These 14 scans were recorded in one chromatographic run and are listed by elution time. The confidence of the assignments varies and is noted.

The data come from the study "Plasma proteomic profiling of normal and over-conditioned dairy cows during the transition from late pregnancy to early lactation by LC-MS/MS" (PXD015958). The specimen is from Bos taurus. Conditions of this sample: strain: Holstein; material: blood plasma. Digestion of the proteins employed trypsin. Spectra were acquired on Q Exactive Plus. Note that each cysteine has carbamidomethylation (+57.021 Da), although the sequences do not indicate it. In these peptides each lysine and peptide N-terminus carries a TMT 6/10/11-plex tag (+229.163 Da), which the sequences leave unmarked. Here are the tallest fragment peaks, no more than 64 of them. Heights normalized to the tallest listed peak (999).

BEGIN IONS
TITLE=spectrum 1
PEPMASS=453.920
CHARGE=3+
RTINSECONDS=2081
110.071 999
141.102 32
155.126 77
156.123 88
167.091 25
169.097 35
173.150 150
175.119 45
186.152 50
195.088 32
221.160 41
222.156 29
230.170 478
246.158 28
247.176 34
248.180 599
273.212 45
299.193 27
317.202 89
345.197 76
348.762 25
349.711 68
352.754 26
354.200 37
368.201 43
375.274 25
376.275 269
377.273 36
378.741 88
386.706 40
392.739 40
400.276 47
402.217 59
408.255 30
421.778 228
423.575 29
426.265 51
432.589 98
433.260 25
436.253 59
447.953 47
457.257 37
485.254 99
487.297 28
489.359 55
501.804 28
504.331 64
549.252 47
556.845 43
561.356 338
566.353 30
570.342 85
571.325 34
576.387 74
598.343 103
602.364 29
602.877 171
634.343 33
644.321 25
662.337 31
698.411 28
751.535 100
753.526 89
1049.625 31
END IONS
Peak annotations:
y(1)	376.275
y(2)	504.331
y(3)	561.356
y(4)	698.411
y(4)^2+	349.711
b(1)	345.197
b(2)	402.217
b(3)	549.252
b(4)	662.337
b(3)-64	485.254
b(4)-64	598.343
b(4)-18	644.321
a(1)	317.202
a(4)	634.343
p-64^3+	432.589
H immonium	110.071
cleaved tag	230.170
Putative peptide: N(deam)GM(ox)LHGQK
Probability: 0.99
Cleavages seen: 7 of 7 | Protein: Beta-2-glycoprotein 1 (APOH, P17690) | Observed mass: 1358.738 Da

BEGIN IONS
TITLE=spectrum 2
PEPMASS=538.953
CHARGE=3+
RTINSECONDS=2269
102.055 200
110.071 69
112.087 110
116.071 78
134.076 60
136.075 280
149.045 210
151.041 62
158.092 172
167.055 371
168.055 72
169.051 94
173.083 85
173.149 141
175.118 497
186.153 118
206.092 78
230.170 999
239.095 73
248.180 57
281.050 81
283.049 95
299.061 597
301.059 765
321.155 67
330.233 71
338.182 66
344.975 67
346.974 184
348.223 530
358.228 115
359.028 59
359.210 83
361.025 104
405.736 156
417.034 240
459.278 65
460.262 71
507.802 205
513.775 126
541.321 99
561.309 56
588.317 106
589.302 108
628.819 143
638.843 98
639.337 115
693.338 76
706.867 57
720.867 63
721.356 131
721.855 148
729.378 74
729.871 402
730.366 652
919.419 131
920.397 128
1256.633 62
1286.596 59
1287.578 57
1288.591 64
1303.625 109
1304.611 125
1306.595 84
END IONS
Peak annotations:
y(1)	175.118
y(2)	338.182
y(3)^2+	348.223
y(4)^2+	405.736
y(6)^2+	513.775
y(8)	1256.633
y(8)^2+	628.819
b(1)	358.228
b(2)	459.278
b(3)	588.317
b(6)	919.419
b(7)^2+	638.843
y(1)-17	158.092
y(2)-17	321.155
a(1)	330.233
E immonium	102.055
R-17 immonium	112.087
Y immonium	136.075
cleaved tag	230.170
Putative peptide: QTESEDKYR selected as M+1
Probability: 0.50
Could also be: Q(deam)TESEDKYR [0.40]
Observed mass: 1613.837 Da (M+1 peak)

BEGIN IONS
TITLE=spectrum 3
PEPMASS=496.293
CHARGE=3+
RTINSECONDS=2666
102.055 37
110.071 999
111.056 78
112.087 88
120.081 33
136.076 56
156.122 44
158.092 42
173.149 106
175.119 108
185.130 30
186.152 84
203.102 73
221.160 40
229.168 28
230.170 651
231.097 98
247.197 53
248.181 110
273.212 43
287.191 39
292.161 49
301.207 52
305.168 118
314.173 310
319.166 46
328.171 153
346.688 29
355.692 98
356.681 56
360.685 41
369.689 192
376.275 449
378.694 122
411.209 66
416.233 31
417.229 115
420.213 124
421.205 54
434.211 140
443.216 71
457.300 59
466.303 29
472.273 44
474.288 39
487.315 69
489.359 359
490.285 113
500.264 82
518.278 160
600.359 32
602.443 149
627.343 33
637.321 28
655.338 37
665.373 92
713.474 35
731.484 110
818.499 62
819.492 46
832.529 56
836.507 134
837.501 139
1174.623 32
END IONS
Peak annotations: nothing assigned
Putative peptide: not identified
Observed mass: 1485.857 Da

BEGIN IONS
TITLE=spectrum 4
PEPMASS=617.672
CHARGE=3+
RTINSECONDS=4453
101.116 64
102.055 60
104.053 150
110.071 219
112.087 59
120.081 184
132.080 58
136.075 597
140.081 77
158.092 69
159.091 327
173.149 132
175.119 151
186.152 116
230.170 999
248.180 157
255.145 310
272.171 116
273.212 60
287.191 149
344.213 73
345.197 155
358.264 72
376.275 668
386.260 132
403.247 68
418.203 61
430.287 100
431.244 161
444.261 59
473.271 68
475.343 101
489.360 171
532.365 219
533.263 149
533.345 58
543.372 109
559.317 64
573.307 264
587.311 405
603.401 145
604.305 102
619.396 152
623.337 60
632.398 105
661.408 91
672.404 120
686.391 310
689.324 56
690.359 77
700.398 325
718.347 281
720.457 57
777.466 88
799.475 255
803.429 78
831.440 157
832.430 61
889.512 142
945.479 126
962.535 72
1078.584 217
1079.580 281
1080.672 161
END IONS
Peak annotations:
y(1)	376.275
y(2)	475.343
y(3)	532.365
y(4)	619.396
y(6)	777.466
b(1)	287.191
b(2)	473.271
b(3)	587.311
b(4)	700.398
b(5)	831.440
b(6)	945.479
y(1)-18	358.264
y(7)-18^2+	444.261
a(3)	559.317
a(4)	672.404
M immonium	104.053
W immonium	159.091
cleaved tag	230.170
Putative peptide: GWNLMNQGTSGVK selected as M+1
Probability: 0.99
Cleavages seen: 11 of 12 | Protein: Vitamin K-dependent protein S (PROS1, P07224) | Observed mass: 1849.994 Da (M+1 peak)

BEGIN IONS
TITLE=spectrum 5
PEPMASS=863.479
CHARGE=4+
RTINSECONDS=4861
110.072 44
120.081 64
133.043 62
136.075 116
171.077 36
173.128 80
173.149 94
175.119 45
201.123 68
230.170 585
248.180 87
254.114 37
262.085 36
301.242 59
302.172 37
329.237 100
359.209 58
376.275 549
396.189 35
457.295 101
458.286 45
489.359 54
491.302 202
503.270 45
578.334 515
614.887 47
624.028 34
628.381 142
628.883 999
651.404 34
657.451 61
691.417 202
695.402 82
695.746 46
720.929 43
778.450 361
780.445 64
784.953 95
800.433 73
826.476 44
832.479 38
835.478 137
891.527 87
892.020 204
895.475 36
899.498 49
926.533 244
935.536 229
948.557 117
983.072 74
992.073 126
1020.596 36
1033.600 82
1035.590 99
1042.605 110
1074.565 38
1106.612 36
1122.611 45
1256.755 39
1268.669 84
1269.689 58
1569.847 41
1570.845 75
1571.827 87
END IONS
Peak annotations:
y(1)	376.275
y(2)	491.302
y(3)	578.334
y(4)	691.417
y(5)	778.450
y(6)	891.527
y(7)	948.557
y(8)	1035.590
y(9)	1106.612
b(1)	359.209
b(3)	503.270
b(6)	800.433
b(7)	899.498
b(8)	1256.755
b(8)^2+	628.883
b(10)^2+	720.929
b(11)^2+	784.953
b(12)^2+	835.478
b(13)^2+	892.020
b(14)^2+	935.536
b(15)^2+	992.073
b(16)^2+	1042.605
b(17)^2+	1122.611
b(12)-18^2+	826.476
b(14)-18^2+	926.533
b(15)-18^2+	983.072
b(16)-18^2+	1033.600
internal-SL-28	173.128
internal-SL	201.123
internal-TC	262.085
internal-TLS	302.172
internal-SLVK	657.451
C(cam) immonium	133.043
cleaved tag	230.170
Putative peptide: ESGPSLVKPSQTLSLTCTASGLSLSDK
Probability: 0.75
Observed mass: 3449.887 Da

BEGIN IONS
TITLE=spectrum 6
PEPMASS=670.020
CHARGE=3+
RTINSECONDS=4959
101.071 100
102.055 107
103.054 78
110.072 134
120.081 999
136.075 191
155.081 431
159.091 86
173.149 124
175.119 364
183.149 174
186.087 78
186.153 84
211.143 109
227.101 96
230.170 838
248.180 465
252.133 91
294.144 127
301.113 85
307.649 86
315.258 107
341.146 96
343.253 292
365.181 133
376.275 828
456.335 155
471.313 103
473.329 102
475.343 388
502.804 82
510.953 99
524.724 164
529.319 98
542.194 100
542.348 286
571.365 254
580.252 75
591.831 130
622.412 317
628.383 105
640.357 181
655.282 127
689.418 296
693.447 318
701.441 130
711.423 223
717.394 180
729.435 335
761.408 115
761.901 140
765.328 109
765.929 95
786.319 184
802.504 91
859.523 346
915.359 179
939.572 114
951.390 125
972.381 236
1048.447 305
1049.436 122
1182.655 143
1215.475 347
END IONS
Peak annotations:
y(1)	175.119
y(5)	580.252
y(7)	765.328
y(9)	951.390
y(10)	1048.447
y(10)^2+	524.724
b(1)	343.253
b(2)	471.313
b(3)	542.348
b(4)	689.418
b(5)	802.504
b(6)	859.523
a(1)	315.258
internal-PGEG	341.146
Q immonium	101.071
E immonium	102.055
F immonium	120.081
cleaved tag	230.170
Putative peptide: LQAFLGVPGEGQGCTSR selected as M+2
Probability: 0.99
Cleavages seen: 11 of 16 | Observed mass: 2007.038 Da (M+2 peak)

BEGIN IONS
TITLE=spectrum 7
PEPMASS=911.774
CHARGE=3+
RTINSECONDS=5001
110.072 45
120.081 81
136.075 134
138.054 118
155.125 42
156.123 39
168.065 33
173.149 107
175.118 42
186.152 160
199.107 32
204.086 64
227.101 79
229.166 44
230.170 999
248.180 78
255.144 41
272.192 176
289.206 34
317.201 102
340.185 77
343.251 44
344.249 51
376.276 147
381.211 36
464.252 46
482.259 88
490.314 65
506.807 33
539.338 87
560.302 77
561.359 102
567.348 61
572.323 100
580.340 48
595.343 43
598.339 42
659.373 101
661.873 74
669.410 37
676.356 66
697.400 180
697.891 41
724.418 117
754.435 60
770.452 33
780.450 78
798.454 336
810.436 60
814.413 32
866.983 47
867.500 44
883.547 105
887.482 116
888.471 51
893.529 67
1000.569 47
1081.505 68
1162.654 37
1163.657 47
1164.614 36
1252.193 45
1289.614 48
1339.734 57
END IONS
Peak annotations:
y(1)	175.118
y(17)^2+	1081.505
b(1)	343.251
b(3)	572.323
b(7)^2+	676.356
b(9)^2+	814.413
y(2)-17	255.144
F immonium	120.081
cleaved tag	230.170
Putative peptide: INN(deam)CKFDEFFSAGCAPGSPR
Probability: 0.35
Could also be: IN(deam)NCKFDEFFSAGCAPGSPR [0.10]
Observed mass: 2732.300 Da

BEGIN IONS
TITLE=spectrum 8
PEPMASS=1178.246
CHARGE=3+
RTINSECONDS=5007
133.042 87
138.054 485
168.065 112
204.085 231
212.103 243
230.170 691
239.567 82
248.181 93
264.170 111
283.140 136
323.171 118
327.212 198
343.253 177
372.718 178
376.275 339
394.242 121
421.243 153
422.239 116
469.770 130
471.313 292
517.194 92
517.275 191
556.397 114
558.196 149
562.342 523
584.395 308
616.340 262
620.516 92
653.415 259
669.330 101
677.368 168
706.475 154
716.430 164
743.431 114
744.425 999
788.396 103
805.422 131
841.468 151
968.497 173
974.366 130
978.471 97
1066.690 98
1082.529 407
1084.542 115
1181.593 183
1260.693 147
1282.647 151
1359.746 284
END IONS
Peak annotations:
y(1)	376.275
y(3)	562.342
y(4)	677.368
y(5)	805.422
y(6)	968.497
y(7)	1082.529
y(8)	1181.593
y(9)	1282.647
b(1)	343.253
b(2)	471.313
b(3)	584.395
b(4)	744.425
b(5)	841.468
b(9)	1260.693
b(10)	1359.746
y(5)-17	788.396
a(3)	556.397
a(4)	716.430
internal-PN	212.103
internal-PNA	283.140
internal-PPQ	323.171
internal-PPQV	422.239
internal-PPPPQ	517.275
internal-PNACD	558.196
internal-PPPPQV	616.340
C(cam) immonium	133.042
cleaved tag	230.170
Putative peptide: IQLCPPPPQVPNACDMTTTVNYQDGEK selected as M+1
Probability: 0.65
Could also be: IQLCPPPPQVPN(deam)ACDMTTTVNYQDGEK [0.35]
Protein: Complement factor H (CFH, Q28085) | Observed mass: 3531.716 Da (M+1 peak)

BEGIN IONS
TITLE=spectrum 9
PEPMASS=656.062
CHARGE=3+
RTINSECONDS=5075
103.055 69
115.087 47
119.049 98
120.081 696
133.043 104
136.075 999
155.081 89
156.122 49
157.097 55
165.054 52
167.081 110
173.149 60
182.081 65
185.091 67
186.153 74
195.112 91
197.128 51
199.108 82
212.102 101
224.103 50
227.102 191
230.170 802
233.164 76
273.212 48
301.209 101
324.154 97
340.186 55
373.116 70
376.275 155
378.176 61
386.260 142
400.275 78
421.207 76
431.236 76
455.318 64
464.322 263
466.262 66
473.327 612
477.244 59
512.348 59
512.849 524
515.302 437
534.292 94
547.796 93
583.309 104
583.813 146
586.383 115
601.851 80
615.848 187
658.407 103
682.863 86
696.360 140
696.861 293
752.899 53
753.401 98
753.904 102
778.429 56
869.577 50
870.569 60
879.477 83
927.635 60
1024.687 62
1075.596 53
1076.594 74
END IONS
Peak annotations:
y(1)	376.275
y(2)	473.327
b(1)	301.209
y(2)-18	455.318
a(1)	273.212
F immonium	120.081
cleaved tag	230.170
Putative peptide: AQWKTRFDPK selected as M+2
Probability: 0.40
Observed mass: 1965.164 Da (M+2 peak)

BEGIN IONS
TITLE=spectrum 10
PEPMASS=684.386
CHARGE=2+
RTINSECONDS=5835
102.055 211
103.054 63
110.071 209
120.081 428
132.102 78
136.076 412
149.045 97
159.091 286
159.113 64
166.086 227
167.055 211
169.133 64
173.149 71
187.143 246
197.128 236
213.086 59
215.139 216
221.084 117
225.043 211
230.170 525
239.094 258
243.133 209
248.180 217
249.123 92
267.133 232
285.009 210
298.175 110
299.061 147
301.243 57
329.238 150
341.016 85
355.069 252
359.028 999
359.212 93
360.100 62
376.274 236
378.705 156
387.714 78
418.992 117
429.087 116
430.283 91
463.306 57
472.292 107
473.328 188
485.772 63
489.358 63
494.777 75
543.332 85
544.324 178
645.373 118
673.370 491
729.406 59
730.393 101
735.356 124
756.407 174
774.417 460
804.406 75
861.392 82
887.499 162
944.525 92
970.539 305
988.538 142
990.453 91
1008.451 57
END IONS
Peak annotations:
y(1)	166.086
y(2)	267.133
b(1)	329.238
b(2)	430.283
b(3)	544.324
b(4)	673.370
b(5)	774.417
b(6)	887.499
b(7)	988.538
y(2)-18	249.123
b(5)-18	756.407
b(7)-18	970.539
a(1)	301.243
a(4)	645.373
E immonium	102.055
F immonium	120.081
cleaved tag	230.170
Putative peptide: VTNETLTLTF
Probability: 0.99
Cleavages seen: 9 of 9 | Protein: Alpha-2-macroglobulin (A2M, Q7SIH1) | Observed mass: 1366.757 Da | Peptide ends: one end was not made by the enzyme

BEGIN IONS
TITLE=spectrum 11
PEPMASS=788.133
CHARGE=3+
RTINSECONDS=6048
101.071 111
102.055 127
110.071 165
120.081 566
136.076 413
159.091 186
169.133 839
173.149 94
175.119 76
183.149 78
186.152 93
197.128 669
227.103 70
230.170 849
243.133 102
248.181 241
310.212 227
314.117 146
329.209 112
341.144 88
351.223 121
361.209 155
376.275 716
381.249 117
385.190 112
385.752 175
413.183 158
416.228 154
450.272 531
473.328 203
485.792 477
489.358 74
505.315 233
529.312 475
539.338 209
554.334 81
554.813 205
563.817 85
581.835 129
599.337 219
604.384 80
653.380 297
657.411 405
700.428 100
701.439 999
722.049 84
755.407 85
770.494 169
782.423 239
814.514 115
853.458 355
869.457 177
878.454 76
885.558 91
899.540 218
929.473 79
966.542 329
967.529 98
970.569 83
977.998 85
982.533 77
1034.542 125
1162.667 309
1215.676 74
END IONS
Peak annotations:
y(1)	376.275
y(2)	505.315
y(3)	604.384
y(4)	701.439
y(4)^2+	351.223
y(5)	814.514
y(6)	885.558
b(4)	657.411
b(5)	770.494
b(6)	899.540
b(7)	970.569
b(10)	1215.676
internal-IPV	310.212
internal-AIPV	381.249
Q immonium	101.071
E immonium	102.055
F immonium	120.081
cleaved tag	230.170
Putative peptide: VSIQLEASSAFLAIPVEK selected as M+2
Probability: 0.99
Cleavages seen: 11 of 17 | Protein: Pregnancy zone protein (LOC506828, F1MJK3) | Observed mass: 2361.377 Da (M+2 peak)

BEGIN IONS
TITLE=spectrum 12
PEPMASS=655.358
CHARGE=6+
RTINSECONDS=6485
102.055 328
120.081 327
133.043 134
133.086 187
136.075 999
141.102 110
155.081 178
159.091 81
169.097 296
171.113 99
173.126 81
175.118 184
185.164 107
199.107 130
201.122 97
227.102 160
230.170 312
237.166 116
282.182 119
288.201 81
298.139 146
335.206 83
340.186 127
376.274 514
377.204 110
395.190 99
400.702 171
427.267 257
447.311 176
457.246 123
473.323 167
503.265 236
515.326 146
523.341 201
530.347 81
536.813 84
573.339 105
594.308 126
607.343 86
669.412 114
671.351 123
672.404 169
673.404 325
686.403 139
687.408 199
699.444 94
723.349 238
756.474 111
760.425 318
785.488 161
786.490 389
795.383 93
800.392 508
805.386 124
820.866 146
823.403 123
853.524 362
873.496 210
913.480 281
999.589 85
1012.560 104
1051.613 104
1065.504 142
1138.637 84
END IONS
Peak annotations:
y(1)	175.118
y(2)	288.201
y(4)	515.326
y(6)	699.444
y(7)	756.474
y(8)	853.524
y(8)^2+	427.267
y(10)	1051.613
y(11)	1138.637
b(3)	503.265
b(5)	671.351
b(6)	800.392
b(7)	913.480
b(8)	1012.560
internal-LPA	282.182
internal-PAE	298.139
internal-PEL	340.186
internal-PAPE	395.190
E immonium	102.055
cleaved tag	230.170
Putative peptide: DSAPAELVLSDGTLPAPELSAEPAILSPTPGALVQLR selected as M+2
Probability: 0.90
Cleavages seen: 13 of 36 | Protein: Alpha-1B-glycoprotein (A1BG, Q2KJF1) | Observed mass: 3926.104 Da (M+2 peak)

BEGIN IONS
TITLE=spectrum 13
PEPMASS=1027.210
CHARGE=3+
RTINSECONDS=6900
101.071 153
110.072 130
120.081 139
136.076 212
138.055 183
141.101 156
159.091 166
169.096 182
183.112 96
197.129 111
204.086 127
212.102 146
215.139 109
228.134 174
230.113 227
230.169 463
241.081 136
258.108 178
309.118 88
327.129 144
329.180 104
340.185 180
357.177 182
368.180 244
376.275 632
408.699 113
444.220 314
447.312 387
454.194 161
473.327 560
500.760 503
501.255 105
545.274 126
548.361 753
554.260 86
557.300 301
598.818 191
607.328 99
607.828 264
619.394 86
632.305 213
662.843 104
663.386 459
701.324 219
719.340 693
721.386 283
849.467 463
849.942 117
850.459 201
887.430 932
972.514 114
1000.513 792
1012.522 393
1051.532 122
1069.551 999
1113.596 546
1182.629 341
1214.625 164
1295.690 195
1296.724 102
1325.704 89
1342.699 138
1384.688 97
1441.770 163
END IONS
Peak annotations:
y(7)	632.305
y(15)	1325.704
y(22)^2+	1051.532
b(8)	1113.596
b(8)^2+	557.300
b(9)	1214.625
b(9)^2+	607.828
b(24)^2+	1295.690
b(9)-18^2+	598.818
Q immonium	101.071
H immonium	110.072
F immonium	120.081
cleaved tag	230.169
Putative peptide: TFRGLDGHTPQPSEGRAAPGALGSGQAGR selected as M+2
Probability: 0.60
Observed mass: 3078.608 Da (M+2 peak)

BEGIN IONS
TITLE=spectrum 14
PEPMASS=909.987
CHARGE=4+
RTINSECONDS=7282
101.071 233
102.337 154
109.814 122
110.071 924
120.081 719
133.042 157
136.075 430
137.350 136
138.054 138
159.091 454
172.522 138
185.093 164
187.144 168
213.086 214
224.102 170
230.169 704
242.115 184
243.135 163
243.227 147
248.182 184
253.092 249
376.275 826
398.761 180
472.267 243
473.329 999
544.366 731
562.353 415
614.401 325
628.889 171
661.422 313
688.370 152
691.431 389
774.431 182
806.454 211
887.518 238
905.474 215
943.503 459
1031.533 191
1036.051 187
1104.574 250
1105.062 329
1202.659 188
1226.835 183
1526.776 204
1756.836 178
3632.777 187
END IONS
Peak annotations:
y(1)	376.275
y(3)	544.366
y(4)	691.431
y(5)	806.454
y(6)	943.503
y(6)^2+	472.267
y(18)^2+	1036.051
y(19)^2+	1104.574
b(4)	688.370
b(19)^2+	1105.062
b(18)-18^2+	1031.533
p-18^4+	905.474
internal-LE	243.135
internal-HD	253.092
Q immonium	101.071
H immonium	110.071
F immonium	120.081
cleaved tag	230.169
Putative peptide: LESEETVVLEAHGGQGTIQ(deam)VSVTVHDFPAK
Probability: 0.35
Could also be: LESEETVVLEAHGGQ(deam)GTIQVSVTVHDFPAK [0.35]; LESEETVVLEAHGGQGTIQVSVTVHDFPAK selected as M+1 [0.10]
Protein: Complement C3 (C3, Q2UVX4) | Observed mass: 3635.919 Da